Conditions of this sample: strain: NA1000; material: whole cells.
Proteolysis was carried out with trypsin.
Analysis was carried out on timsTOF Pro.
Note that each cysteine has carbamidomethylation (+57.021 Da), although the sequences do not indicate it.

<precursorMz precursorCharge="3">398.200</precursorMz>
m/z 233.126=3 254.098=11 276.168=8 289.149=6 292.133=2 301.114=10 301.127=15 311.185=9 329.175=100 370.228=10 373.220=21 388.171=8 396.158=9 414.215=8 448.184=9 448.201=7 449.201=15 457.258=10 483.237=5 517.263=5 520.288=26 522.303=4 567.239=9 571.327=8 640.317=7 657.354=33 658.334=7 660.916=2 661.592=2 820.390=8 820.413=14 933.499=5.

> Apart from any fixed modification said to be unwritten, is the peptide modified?
Nope.

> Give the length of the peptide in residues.
Its length is 10 residues.

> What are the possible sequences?
#1 GAMLYHFPTR	90%

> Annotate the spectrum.
276.168 y2; 373.220 y3; 520.288 y4; 657.354 y5; 329.175 y5++; 820.413 y6; 933.499 y7; 820.390 b7; 640.317 y5-NH3; 414.215 LYH internal; 448.201 YHF internal; 483.237 HFPT internal